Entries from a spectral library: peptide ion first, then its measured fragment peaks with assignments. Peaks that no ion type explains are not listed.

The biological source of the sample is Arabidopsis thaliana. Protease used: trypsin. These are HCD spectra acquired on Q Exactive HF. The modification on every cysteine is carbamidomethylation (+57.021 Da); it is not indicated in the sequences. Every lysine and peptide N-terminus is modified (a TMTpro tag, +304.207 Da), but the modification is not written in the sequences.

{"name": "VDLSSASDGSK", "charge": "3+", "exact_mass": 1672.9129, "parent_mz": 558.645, "ions": [[806.458, 12, "b5"], [797.433, 10, "y5"], [788.447, 35, "b5-H2O"], [779.429, 4, "y5-H2O"], [719.426, 22, "b4"], [710.401, 13, "y4"], [701.415, 23, "b4-H2O"], [692.391, 5, "y4-H2O"], [632.394, 32, "b3"], [604.401, 5, "a3"], [595.374, 35, "y3"], [577.363, 6, "y3-H2O"], [538.352, 22, "y2"], [519.310, 100, "b2"], [451.320, 66, "y1"], [404.283, 20, "b1"], [376.288, 5, "a1"], [305.214, 42, "whole tag"], [289.185, 3, "y3-H2O^2"]]}
Conf.: 0.99

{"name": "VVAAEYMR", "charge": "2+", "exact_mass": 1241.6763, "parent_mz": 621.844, "ions": [[937.530, 7, "b6"], [839.406, 19, "y7"], [774.468, 40, "b5"], [740.340, 12, "y6"], [669.305, 6, "y5"], [645.425, 22, "b4"], [574.389, 24, "b3"], [503.352, 20, "b2"], [469.223, 40, "y3"], [452.197, 14, "y3-NH3"], [435.189, 6, "int AAEY"], [404.283, 37, "b1"], [376.287, 21, "a1"], [371.193, 6, "int VAAE"], [364.150, 8, "int AEY"], [306.160, 8, "y2"], [305.214, 37, "whole tag"], [289.133, 22, "y2-NH3"], [272.124, 12, "int AAE"], [242.150, 5, "int VAA"], [175.119, 100, "y1"], [158.093, 22, "y1-NH3"], [136.076, 56, "Y immonium"], [112.087, 14, "R-NH3 immonium"], [104.053, 13, "M immonium"], [102.056, 14, "E immonium"]]}
Conf.: 0.99

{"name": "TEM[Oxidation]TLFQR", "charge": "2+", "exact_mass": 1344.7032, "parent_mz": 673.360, "ions": [[979.544, 6, "b6-CH4SO"], [832.474, 9, "b5-CH4SO"], [783.386, 6, "b4"], [747.415, 15, "y6-CH4SO"], [719.388, 14, "b4-CH4SO"], [664.379, 7, "y5"], [647.352, 7, "y5-NH3"], [641.360, 91, "precursor-CH4SO^2"], [618.340, 6, "b3-CH4SO"], [563.330, 26, "y4"], [535.303, 15, "b2"], [507.310, 13, "a2"], [450.246, 6, "y3"], [433.221, 7, "y3-NH3"], [406.262, 19, "b1"], [378.267, 7, "a1"], [305.214, 37, "whole tag"], [303.178, 6, "y2"], [286.151, 11, "y2-NH3"], [175.119, 100, "y1"], [158.093, 22, "y1-NH3"], [120.081, 36, "F immonium"], [112.087, 12, "R-NH3 immonium"], [101.072, 10, "Q immonium"]]}
Conf.: 0.99

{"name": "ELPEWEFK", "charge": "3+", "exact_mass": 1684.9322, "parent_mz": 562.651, "ions": [[913.509, 2, "y4"], [773.435, 51, "b4"], [745.439, 13, "a4"], [727.428, 11, "y3"], [709.419, 6, "y3-H2O"], [644.393, 3, "b3"], [598.387, 41, "y2"], [547.340, 59, "b2"], [542.223, 1, "int PEWE"], [529.330, 1, "b2-H2O"], [519.345, 9, "a2"], [451.319, 48, "y1"], [434.256, 49, "b1"], [413.180, 2, "int PEW"], [406.261, 5, "a1"], [316.129, 4, "int EW"], [305.214, 9, "whole tag"], [299.697, 3, "y2^2"], [288.133, 3, "int EW-CO"], [227.102, 9, "int PE"], [199.108, 5, "int PE-CO"], [159.091, 100, "W immonium"], [120.081, 31, "F immonium"], [102.055, 7, "E immonium"]]}
Conf.: 0.99

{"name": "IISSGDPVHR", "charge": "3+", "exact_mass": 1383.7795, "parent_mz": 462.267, "ions": [[877.495, 4, "b6"], [854.410, 5, "y8"], [680.348, 4, "y6"], [618.414, 8, "b3"], [600.404, 9, "b3-H2O"], [531.383, 30, "b2"], [508.299, 75, "y4"], [491.273, 8, "y4-NH3"], [418.298, 100, "b1"], [411.246, 14, "y3"], [390.304, 30, "a1"], [334.188, 3, "int PVH"], [312.178, 20, "y2"], [305.214, 49, "whole tag"], [295.151, 9, "y2-NH3"], [260.088, 4, "int SGD"], [254.654, 17, "y4^2"], [175.119, 91, "y1"], [158.093, 15, "y1-NH3"], [157.109, 4, "y1-H2O"], [112.087, 10, "R-NH3 immonium"], [110.072, 22, "H immonium"]]}
Conf.: 0.99

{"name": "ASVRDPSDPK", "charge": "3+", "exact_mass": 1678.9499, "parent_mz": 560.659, "ions": [[1132.591, 16, "b8"], [847.483, 10, "y5"], [833.480, 7, "b5"], [816.456, 15, "b5-NH3"], [701.427, 6, "b4-NH3"], [663.401, 10, "y3"], [566.800, 89, "b8^2"], [562.354, 7, "b3"], [548.373, 100, "y2"], [463.284, 13, "b2"], [451.320, 38, "y1"], [417.243, 30, "b5^2"], [376.250, 10, "b1"], [359.730, 5, "b4^2"], [343.209, 4, "int SVR"], [305.214, 27, "whole tag"], [300.118, 5, "int DPS"], [282.108, 4, "int DPS-H2O"], [274.690, 6, "y2^2"], [112.087, 5, "R-NH3 immonium"]]}
Conf.: 0.99